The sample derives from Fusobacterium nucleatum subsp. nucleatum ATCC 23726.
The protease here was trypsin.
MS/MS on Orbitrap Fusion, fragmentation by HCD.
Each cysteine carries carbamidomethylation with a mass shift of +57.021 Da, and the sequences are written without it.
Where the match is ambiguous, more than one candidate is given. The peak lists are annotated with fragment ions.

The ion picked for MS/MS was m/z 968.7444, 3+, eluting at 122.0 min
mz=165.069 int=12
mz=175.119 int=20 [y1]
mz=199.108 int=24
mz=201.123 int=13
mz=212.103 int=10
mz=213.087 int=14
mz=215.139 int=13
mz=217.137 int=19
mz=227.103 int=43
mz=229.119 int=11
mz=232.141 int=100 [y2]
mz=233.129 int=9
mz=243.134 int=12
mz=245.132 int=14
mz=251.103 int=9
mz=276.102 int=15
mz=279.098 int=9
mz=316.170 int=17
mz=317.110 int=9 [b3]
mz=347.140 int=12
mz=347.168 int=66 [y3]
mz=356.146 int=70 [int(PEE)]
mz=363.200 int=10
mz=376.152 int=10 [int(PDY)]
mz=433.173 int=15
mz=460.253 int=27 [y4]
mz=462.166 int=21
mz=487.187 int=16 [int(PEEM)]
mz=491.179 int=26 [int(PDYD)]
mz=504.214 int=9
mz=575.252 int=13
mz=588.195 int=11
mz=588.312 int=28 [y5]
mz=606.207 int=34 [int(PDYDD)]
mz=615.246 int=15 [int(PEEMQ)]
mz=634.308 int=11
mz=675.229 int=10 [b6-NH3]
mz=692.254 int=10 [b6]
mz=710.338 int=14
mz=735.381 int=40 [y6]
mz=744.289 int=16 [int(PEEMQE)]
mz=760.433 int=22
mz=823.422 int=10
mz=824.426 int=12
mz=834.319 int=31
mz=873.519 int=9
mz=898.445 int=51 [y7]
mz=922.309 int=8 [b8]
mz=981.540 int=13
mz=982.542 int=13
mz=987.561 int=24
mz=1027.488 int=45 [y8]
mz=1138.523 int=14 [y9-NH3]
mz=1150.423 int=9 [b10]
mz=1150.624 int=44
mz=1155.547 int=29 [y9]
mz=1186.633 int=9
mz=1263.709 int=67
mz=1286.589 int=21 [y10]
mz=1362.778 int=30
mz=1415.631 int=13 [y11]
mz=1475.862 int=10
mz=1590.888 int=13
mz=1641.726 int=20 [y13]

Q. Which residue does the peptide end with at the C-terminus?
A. It is arginine (R).

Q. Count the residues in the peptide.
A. Peptide length = 24 residues.

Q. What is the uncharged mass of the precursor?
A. 2903.211 Da, where the mass equals 3 times (m/z − 1.00728).

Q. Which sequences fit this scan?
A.
1. SDNPDYDDIDIPEEMQEYFQIN[+0.9840]GR (0.99)

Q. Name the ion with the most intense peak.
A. You are looking at y2 at m/z 232.141, which corresponds to the last 2 residues (GR), charge 1+.

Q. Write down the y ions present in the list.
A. y1, y2, y3, y4, y5, y6, y7, y8, y9, y10, y11 and y13.

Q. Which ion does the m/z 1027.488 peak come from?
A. The annotation at m/z 1027.488 is y8, which stands for the last 8 residues (EYFQINGR), charge 1+.

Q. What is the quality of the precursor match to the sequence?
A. The m/z calculates to 968.7433, so the error is +1.2 ppm.